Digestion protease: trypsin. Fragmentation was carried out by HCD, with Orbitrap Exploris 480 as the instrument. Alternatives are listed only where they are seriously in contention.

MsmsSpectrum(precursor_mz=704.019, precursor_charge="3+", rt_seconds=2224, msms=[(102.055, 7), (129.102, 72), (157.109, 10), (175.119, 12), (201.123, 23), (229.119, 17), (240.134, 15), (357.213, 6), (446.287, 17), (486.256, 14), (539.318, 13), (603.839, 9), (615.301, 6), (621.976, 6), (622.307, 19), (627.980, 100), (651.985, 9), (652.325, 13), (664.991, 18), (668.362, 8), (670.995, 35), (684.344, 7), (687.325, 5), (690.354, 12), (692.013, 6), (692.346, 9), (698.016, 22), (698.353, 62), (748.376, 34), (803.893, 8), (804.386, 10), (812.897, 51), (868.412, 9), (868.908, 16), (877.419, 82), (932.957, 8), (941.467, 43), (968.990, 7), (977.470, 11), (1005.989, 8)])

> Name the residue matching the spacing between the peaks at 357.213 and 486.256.
Observed difference: 129.043. Matching residue: glutamate (E). Residue mass: 129.043.

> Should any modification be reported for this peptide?
Yes, it is modified: carbamidomethylation on C6.

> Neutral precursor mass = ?
2109.035 Da [(m/z − 1.00728) × 3].

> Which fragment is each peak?
627.980 is y15³⁺, 877.419 is y14²⁺, 812.897 is y13²⁺, 941.467 is y15²⁺, 670.995 is y16³⁺, 748.376 is y12²⁺, 201.123 is a2, 698.016 is precursor-H2O³⁺, 229.119 is b2, 446.287 is y7²⁺, 868.908 is y14-NH3²⁺, 486.256 is b4, 539.318 is y9²⁺, 175.119 is y1, 804.386 is y13-NH3²⁺, 157.109 is y1-H2O, 603.839 is y10²⁺, 868.412 is y14-H2O²⁺, 932.957 is y15-NH3²⁺, 668.362 is y11²⁺, 803.893 is y13-H2O²⁺, 1005.989 is y16²⁺, 102.055 is Imm-E, 615.301 is b5, 357.213 is b3

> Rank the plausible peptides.
VEKEEC[+57.0215]EEGEIPRPRPR
Chance of being right: 99%
Other contenders: none found